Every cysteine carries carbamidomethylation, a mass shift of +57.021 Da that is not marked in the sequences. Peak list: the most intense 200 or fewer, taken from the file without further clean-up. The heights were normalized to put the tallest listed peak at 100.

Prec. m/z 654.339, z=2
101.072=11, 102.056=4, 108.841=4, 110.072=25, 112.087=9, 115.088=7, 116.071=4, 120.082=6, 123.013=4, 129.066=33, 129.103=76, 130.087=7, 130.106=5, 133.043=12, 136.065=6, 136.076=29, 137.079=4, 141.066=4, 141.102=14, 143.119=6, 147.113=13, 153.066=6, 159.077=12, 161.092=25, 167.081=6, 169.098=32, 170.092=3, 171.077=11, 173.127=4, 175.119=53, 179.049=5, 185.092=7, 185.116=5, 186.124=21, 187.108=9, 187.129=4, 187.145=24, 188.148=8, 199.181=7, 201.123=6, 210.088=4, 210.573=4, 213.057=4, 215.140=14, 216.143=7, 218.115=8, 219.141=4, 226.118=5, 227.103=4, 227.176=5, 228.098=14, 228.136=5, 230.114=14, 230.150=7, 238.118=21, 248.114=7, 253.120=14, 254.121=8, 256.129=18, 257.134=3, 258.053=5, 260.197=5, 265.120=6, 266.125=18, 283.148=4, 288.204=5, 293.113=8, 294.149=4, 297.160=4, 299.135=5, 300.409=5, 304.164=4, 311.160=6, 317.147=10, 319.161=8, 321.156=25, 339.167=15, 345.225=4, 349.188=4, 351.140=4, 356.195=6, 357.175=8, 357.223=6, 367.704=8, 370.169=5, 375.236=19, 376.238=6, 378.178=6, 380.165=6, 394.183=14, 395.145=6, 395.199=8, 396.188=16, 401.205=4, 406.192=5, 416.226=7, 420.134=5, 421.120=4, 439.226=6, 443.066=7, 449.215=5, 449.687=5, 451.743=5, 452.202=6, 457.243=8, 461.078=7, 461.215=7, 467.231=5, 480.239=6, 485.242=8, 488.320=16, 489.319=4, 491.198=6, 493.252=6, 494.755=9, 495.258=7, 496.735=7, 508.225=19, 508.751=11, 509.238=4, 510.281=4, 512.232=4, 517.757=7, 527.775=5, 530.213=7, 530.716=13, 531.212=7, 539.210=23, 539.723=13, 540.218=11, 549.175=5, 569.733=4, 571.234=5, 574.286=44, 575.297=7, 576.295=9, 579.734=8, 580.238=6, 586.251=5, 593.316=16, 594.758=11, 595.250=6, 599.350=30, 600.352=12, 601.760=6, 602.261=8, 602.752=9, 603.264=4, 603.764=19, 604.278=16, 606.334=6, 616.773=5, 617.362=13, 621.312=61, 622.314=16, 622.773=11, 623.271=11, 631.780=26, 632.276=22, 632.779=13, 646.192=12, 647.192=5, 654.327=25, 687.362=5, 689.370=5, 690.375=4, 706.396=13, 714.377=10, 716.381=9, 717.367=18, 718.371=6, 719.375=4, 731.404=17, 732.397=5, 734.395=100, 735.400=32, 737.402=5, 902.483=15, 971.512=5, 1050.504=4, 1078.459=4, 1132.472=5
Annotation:
101.072: a2
110.072: H immonium
129.066: b2
161.092: y2
218.115: y3
230.114: internal TGA
238.118: internal PAS-H2O
248.114: b3-H2O
256.129: internal PAS
257.134: internal PAS 13C
266.125: b3
317.147: internal ASTG
319.161: y4
356.195: internal QNI
357.175: internal PAST
367.704: b7 2+
380.165: internal HQN
394.183: b4
406.192: y5
416.226: b8 2+
451.743: b9 2+
491.198: b5-NH3
493.252: internal HQNI
508.225: b5
574.286: y7
593.316: a6
604.278: b6-NH3
621.312: b6
622.314: b6 13C
687.362: y8
706.396: a7
716.381: b7-H2O
717.367: b7-NH3
718.371: b7-NH3 13C
719.375: b7-NH3 13C2
734.395: b7
735.400: b7 13C
902.483: b9
971.512: b10-H2O
First choice: GAHQNIIPASTGAA
Confidence: confident, 99%
Alternative assignments: none close
Mods: none
Theoretical neutral mass: 1306.6630 Da
Intensity explained: 33%
Bonds covered: 11 of 13
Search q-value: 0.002
Precursor neutral mass: 1306.663 Da
Cleavage: one end was not made by the enzyme
Order not shown by the fragments: G1-A2

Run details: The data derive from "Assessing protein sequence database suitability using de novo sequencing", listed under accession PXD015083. Conditions of this sample: organism: Leucoraja erinacea (little skate); material: ampullae of Lorenzini hydrogel; extract: tryptic digest, MCX solid phase extraction. Digestion of the proteins employed trypsin. Fragmentation was done with HCD.